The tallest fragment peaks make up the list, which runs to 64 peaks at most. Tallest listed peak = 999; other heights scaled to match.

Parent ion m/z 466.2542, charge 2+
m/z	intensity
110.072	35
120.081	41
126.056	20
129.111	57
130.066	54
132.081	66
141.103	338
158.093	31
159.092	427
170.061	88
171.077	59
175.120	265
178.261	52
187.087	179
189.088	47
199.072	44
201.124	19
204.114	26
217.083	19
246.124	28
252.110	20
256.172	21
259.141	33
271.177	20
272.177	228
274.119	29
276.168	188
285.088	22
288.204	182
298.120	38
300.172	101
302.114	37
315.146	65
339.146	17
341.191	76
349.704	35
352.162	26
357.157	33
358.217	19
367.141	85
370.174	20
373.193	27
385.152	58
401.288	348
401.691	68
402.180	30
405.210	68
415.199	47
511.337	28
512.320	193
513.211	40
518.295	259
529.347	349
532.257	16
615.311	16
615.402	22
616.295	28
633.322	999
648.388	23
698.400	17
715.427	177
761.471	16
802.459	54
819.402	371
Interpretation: ESWQLIR [0.99]
Modified residues: none
Calculated mass: 930.4923 Da
Precursor error: +1.6 ppm
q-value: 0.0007
Protein match: Inositol monophosphatase protein (RHE_CH02309, Q2K7U7)
Protein's organism: Rhizobium etli
Measured neutral mass: 930.494 Da
Residues whose order the peaks leave open: none
Marked peaks: 159.092 is imm(W), 529.347 is y4, 401.288 is y3, 175.120 is y1, 512.320 is y4-NH3, 288.204 is y2, 715.427 is y5, 385.152 is b3-H2O, 802.459 is y6, 189.088 is a2, 199.072 is b2-H2O, 513.211 is b4-H2O, 349.704 is y5-NH3++, 158.093 is y1-NH3, 402.180 is int SWQ, 511.337 is y4-H2O, 271.177 is y2-NH3, 217.083 is b2, 358.217 is y5++, 698.400 is y5-NH3

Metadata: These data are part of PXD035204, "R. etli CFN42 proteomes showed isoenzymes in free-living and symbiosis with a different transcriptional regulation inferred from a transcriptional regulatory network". Sample species: Rhizobium etli CFN 42. Recorded for this sample: strain: CFN42; material: free-living cells; setting: free-living culture; time: 6 h growth; medium: minimal medium with ammonium chloride and succinate. The protease here was trypsin. Acquisition details: instrument LTQ, fragmentation HCD.